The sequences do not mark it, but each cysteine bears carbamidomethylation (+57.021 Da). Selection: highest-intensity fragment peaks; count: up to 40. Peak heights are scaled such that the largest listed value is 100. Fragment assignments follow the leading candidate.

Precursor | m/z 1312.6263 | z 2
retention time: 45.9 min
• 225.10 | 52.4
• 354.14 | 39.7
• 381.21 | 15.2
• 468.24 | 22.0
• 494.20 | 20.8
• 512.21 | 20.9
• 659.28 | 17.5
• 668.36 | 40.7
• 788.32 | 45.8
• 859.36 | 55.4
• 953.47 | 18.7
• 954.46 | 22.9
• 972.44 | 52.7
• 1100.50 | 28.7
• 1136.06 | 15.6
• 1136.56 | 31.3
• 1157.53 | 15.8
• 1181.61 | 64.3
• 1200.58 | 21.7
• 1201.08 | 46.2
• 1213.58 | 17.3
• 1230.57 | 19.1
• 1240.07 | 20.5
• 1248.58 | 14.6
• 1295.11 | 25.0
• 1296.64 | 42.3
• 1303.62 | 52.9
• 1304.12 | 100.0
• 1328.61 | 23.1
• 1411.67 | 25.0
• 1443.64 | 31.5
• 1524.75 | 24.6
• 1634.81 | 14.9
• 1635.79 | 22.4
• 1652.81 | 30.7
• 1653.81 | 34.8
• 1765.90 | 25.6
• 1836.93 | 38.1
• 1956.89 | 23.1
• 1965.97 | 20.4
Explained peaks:
precursor-NH3²⁺: 1304.12
y10: 1181.61
b8: 859.36
precursor-H2O²⁺: 1303.62
b9: 972.44
b2: 225.10
y21²⁺ isotope: 1201.08
b7: 788.32
y11: 1296.64
y6: 668.36
b3: 354.14
y16: 1836.93
y14 isotope: 1653.81
b13: 1443.64
y20²⁺ isotope: 1136.56
y14: 1652.81
b10: 1100.50
y15: 1765.90
y12: 1411.67
y13: 1524.75
b12: 1328.61
b17: 1956.89
y14-NH3: 1635.79
y4: 468.24
y21²⁺: 1200.58
b5: 512.21
b5-H2O: 494.20
y17: 1965.97
b22-H2O²⁺: 1230.57
b6: 659.28
b11: 1213.58
b21-NH3²⁺: 1157.53
y20²⁺: 1136.06
y3: 381.21
y14-H2O: 1634.81
Best candidate: SHEGTFEAIQLDDERIDSLSSFK
P(correct): 99%
Modifications: none; Chemical formula: C113H174N30O42; Intensity explained: 92%; Cleavages seen: 14 of 22; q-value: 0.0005; Taxon: Homo sapiens; Termini: one end was not made by the enzyme; Residues the ladder does not order: S1-H2, G4-T5, E14-D17, S18-L19, S21-K23

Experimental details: Species: Homo sapiens. Proteins were subjected to digestion with trypsin. Instrument: Orbitrap Fusion Lumos; fragmentation: HCD.